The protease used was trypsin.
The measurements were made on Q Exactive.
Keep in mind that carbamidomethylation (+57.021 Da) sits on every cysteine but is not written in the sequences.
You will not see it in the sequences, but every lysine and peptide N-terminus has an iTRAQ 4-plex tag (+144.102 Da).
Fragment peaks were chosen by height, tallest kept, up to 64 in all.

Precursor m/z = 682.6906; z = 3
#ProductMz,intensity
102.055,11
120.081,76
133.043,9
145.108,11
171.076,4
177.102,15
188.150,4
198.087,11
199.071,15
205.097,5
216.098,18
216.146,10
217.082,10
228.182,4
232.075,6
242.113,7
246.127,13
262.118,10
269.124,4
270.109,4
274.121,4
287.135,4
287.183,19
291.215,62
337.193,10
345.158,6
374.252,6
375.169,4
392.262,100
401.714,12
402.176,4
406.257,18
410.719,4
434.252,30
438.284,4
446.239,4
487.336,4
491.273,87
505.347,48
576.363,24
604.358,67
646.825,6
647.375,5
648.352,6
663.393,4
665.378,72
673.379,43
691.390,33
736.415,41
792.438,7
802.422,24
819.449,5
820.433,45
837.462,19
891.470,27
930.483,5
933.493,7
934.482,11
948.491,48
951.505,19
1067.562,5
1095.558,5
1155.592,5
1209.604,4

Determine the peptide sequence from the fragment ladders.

Neutral precursor mass: 2045.050 Da, from m/z 682.6906 at charge 3+.

y series, reading in from the C-terminus, initial value water plus a proton (19.018):
y1 291.215: +272.197 = K(+144.10)
y2 392.262: +101.047 = T
y3 505.347: +113.085 = L/I
y4 665.378: +160.031 = C(+57.02)
y5 736.415: +71.037 = A
y6 837.462: +101.047 = T
y7 951.505: +114.043 = N
y9 1155.592: +204.087 = a gap (could be F + G, in either order)
Final y -> MH+: 890.47 = a gap (residues unknown)

Take a proton (1.007) as the start and read the b series from the N-terminus:
b1 216.146: +215.139 = A with the terminal +144.10
b2 287.183: +71.037 = A
b3 434.252: +147.069 = F
b4 491.273: +57.021 = G
b5 604.358: +113.085 = L/I
b6 691.390: +87.032 = S
b7 820.433: +129.043 = E
b8 891.470: +71.037 = A
b9 948.491: +57.021 = G
b10 1095.558: +147.067 = F
b11 1209.604: +114.046 = N

The spectrum is assigned to AAFGLSEAGFNTACLTK, calculated mass 2045.050 Da. The ladders do not distinguish L from I.

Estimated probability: 0.99
Fragment annotation:
102.055  E immonium
120.081  F immonium
133.043  C(cam) immonium
145.108  intact tag
177.102  int(FG-CO)
188.150  a1
198.087  int(NT-H2O)
199.071  int(SE-H2O)
205.097  int(FG)
216.098  int(NT)
216.146  b1
217.082  int(SE)
232.075  int(AC)
246.127  int(CL-CO)
262.118  int(FN)
269.124  int(NTA-H2O)
274.121  int(CL)
287.135  int(NTA)
287.183  b2
291.215  y1
345.158  int(ACL)
374.252  y2-H2O
375.169  int(CLT)
392.262  y2
406.257  a3
410.719  y6-NH3^2
434.252  b3
487.336  y3-H2O
491.273  b4
505.347  y3
576.363  a5
604.358  b5
648.352  y4-NH3
663.393  a6
665.378  y4
673.379  b6-H2O
691.390  b6
736.415  y5
792.438  a7
802.422  b7-H2O
819.449  y6-H2O
820.433  b7
837.462  y6
891.470  b8
930.483  b9-H2O
933.493  y7-H2O
934.482  y7-NH3
948.491  b9
951.505  y7
1067.562  a10
1095.558  b10
1155.592  y9
1209.604  b11